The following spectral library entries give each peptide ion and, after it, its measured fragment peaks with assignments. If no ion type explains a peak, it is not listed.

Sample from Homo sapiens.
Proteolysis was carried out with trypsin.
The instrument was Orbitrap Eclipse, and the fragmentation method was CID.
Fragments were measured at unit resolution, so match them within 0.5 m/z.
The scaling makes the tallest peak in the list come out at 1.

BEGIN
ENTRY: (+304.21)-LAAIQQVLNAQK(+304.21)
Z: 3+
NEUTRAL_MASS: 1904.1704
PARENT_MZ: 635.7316
451.3 ... 0.35 = y(1)
452.3 ... 0.07 = y(1) isotope
465.4 ... 0.12 = b(6)^2
515.0 ... 0.59 = b(7)^2
571.5 ... 0.30 = b(8)^2
579.4 ... 0.34 = y(2)
580.5 ... 0.08 = y(2) isotope
650.4 ... 0.10 = y(3)
664.1 ... 1.00 = b(10)^2
728.2 ... 0.11 = b(11)^2
764.5 ... 0.14 = y(4)
765.5 ... 0.05 = y(4) isotope
801.6 ... 0.05 = b(5)
860.6 ... 0.07 = y(5)-17
861.5 ... 0.03 = y(5)-17 isotope
877.6 ... 0.04 = y(5)
878.5 ... 0.02 = y(5) isotope
929.6 ... 0.02 = b(6)
1028.7 ... 0.05 = b(7)
1029.7 ... 0.02 = b(7) isotope
1141.7 ... 0.03 = b(8)
1142.8 ... 0.02 = b(8) isotope
END
Estimated probability: 0.99

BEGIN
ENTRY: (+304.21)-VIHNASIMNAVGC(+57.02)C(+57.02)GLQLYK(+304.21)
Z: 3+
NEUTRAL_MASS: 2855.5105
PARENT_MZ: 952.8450
451.2 ... 0.32 = y(1)
614.4 ... 0.55 = y(2)
678.4 ... 0.63 = b(10)^2
727.7 ... 0.76 = y(3) or b(11)^2
836.6 ... 0.21 = b(13)^2
839.5 ... 0.41 = b(5)
855.5 ... 0.35 = y(4)
907.5 ... 0.53 = b(14)-18^2
916.8 ... 0.61 = b(14)^2
1007.5 ... 0.47 = y(6)-18
1065.7 ... 0.96 = b(17)^2
1102.0 ... 0.22 = y(17)^2
1122.2 ... 1.00 = b(18)^2
1203.7 ... 0.68 = b(19)^2
1402.6 ... 0.34 = y(9)
END
Estimated probability: 0.99